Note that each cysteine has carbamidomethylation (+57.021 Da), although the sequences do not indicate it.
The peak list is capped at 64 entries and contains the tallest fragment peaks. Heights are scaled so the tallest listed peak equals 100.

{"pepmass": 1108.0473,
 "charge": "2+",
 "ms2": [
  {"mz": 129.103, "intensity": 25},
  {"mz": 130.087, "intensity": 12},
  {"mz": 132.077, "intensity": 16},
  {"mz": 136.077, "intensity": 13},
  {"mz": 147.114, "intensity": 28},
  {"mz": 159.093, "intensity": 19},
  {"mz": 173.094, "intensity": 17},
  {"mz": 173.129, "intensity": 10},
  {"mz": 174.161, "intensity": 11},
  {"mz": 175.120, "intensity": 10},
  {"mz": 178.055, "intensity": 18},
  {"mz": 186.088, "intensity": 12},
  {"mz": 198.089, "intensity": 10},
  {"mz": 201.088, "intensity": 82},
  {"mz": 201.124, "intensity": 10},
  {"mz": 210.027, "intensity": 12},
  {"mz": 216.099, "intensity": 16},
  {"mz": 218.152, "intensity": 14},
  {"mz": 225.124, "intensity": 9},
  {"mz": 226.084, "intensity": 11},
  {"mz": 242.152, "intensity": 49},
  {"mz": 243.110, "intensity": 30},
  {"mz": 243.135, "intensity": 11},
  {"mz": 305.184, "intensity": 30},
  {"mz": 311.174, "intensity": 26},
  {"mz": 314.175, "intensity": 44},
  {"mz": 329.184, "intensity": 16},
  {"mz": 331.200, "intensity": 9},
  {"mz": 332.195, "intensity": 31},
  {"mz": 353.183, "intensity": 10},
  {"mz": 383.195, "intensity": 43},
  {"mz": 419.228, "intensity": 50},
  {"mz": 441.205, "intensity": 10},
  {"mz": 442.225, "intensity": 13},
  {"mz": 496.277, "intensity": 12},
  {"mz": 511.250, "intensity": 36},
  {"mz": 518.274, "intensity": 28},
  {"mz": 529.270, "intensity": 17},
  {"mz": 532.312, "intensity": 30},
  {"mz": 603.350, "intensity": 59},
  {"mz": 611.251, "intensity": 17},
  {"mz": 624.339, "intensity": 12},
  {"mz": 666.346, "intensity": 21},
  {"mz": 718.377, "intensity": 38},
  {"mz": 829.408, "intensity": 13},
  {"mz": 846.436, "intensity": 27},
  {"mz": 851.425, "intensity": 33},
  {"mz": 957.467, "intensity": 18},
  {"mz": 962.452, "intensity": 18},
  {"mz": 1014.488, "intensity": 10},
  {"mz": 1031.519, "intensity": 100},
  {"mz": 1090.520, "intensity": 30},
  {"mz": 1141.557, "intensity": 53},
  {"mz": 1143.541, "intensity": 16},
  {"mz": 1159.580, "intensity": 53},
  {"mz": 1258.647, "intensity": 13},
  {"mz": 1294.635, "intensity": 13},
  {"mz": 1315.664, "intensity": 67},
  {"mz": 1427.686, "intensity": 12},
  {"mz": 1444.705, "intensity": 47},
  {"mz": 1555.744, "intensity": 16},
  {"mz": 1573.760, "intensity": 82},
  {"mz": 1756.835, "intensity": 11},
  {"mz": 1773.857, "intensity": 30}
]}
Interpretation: AELQSIEEGVQGQQDALNSAK, very high
Monoisotopic mass: 2214.0764 Da | Precursor mass error: +1.6 ppm | Backbone bonds with an ion: 17 of 20 | Protein: Conserved oligomeric Golgi complex subunit 1 (COG1, Q8WTW3) | Protein positions: 587-607 | Taxon: Homo sapiens
Peak annotations: y10 1031.519, b2 201.088, y15 1573.760, y13 1315.664, y6 603.350, y11-H2O 1141.557, y11 1159.580, y4 419.228, internal LQ 242.152, y14 1444.705, b3 314.175, y7 718.377, b5-H2O 511.250, y3 305.184, y5 532.312, y1 147.114, y8 846.436, internal LQS-H2O 311.174, y1-H2O 129.103, b9 957.467, a2 173.094, b5 529.270, y15-H2O 1555.744, internal QS 216.099, internal LQS 329.184, y2 218.152, y12 1258.647, y8-NH3 829.408, y1-NH3 130.087, y14-NH3 1427.686, b6-H2O 624.339, internal QG 186.088, y17-NH3 1756.835, internal EL 243.135, y2-NH3 201.124, internal QS-H2O 198.089, y10-NH3 1014.488, internal EL-H2O 225.124

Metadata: The sample was sourced from Homo sapiens. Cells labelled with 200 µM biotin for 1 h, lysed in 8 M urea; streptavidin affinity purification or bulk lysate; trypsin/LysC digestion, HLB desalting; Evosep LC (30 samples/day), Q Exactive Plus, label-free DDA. Sample conditions: strain: Jurkat clone E6-1; material: cells; medium: RPMI-1640 with 10% FBS. Digestion was done with trypsin. Fragment m/z values are singly charged equivalents where a charge could be assigned, and as recorded otherwise.